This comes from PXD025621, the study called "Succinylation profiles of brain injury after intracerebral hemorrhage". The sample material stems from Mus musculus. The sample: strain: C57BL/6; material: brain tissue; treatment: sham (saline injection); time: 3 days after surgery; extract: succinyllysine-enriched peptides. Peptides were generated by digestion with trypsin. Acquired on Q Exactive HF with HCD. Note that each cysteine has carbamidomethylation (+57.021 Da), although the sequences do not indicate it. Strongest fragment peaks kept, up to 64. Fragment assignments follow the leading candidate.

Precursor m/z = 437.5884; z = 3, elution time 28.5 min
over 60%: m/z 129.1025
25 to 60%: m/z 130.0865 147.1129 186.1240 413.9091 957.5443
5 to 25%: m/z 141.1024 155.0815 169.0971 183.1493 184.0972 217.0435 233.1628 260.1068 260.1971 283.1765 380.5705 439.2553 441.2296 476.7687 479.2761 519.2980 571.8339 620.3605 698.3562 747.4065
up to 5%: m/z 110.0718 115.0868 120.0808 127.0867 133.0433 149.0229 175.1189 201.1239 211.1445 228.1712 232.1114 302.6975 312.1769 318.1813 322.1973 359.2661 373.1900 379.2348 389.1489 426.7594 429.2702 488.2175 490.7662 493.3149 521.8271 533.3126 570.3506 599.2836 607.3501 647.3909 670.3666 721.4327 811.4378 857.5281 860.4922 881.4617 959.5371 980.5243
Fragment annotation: {"129.1025": "y1-H2O", "413.9091": "y10 3+", "147.1129": "y1", "130.0865": "y1-NH3", "957.5443": "y7", "479.2761": "y7 2+", "141.1024": "a2", "283.1765": "int. PGK", "169.0971": "b2", "519.2980": "y4", "260.1971": "y2", "571.8339": "y9 2+", "439.2553": "int. PLK[Succinyl]", "698.3562": "int. PLK[Succinyl]CV", "747.4065": "y5", "620.3605": "y10 2+", "599.2836": "int. PLK[Succinyl]C", "811.4378": "int. PLK[Succinyl]CVI", "488.2175": "int. K[Succinyl]CV", "860.4922": "y6", "133.0433": "immonium C(cam)", "493.3149": "int. PGKPL", "359.2661": "y3", "373.1900": "int. CVI"}
Likeliest peptide: APGKPLK[Succinyl]CVIK
Chance of being right: 0.90
Theoretical neutral mass: 1309.7428 Da
Error: +0.4 ppm
Taxon: Mus musculus
Neutral mass: 1309.743 Da
Peptide ends: one end was not made by the enzyme